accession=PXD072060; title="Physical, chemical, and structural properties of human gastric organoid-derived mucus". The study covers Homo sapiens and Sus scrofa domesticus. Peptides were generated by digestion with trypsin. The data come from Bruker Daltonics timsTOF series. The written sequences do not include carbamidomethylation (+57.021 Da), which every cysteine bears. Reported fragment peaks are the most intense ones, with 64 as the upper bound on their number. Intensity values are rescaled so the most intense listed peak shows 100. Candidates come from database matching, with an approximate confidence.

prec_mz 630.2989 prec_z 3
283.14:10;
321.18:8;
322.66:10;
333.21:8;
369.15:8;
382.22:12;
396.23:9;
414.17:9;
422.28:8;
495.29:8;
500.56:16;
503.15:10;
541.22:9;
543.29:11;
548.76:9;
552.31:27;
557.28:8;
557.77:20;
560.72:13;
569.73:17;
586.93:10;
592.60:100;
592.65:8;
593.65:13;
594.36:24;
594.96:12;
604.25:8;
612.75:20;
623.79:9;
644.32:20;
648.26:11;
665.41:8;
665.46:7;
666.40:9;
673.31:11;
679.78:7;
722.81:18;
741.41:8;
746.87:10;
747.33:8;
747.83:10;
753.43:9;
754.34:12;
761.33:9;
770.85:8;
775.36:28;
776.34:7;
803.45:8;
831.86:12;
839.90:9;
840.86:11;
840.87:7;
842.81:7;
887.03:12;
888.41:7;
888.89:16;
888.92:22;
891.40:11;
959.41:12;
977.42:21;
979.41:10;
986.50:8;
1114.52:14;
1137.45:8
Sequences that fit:
#1 LPGGAVVASCSDMSSHWK [98%]
Modifications: only the fixed ones | Molecular formula: C80H125N23O26S2 | Error: +7.5 ppm | Intensity explained: 41% | Backbone bonds with an ion: 10 of 17 | Measured neutral mass: 1887.875 Da | Stretches of unproven order: P2-A5, S11-D12, S15-K18
Fragment assignments: int PGGA 283.14, y5^2+ 322.66, b6 495.29, y4 557.28, y9-17^2+ 560.72, y17^3+ 592.60, b7 594.36, y10^2+ 612.75, y5 644.32, y11^2+ 648.26, b8 665.41, y13^2+ 747.33, y13^2+ 13C 747.83, y6 775.36, y17^2+ 888.41, y8-18 959.41, y8 977.42, b12 1114.52, y9 1137.45